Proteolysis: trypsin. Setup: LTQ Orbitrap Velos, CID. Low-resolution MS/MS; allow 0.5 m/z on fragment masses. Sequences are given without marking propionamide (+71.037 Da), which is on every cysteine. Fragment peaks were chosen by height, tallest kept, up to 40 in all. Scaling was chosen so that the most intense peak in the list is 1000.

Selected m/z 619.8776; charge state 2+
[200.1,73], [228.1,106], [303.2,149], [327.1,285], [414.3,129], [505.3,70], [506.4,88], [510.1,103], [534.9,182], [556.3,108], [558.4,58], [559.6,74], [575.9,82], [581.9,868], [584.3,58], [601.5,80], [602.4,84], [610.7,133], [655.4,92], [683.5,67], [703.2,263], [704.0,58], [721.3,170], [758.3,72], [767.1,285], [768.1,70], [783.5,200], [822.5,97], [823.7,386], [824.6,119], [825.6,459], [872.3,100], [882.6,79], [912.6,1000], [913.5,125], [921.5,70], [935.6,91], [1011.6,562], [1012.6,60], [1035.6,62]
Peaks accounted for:
- 558.4: y5
- 825.6: y8 +PGI
- 912.6: y9 +S
- 1011.6: y10 +V
- 506.4: y10++
- 228.1: b2 +NL
- 327.1: b3 +V
- 414.3: b4 +S
- 200.1: a2
- 610.7: parent-H2O++
- 913.5: y9 isotope
- 1012.6: y10 isotope
Proposed peptide: NLVSPGIALLNK
Match confidence: 0.90
Modified residues: none; Formula: C56H99N15O16; Calculated mass: 1237.7394 Da; Matched intensity: 43%; Backbone bonds with an ion: 4 of 11; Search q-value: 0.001; Neutral mass: 1237.741 Da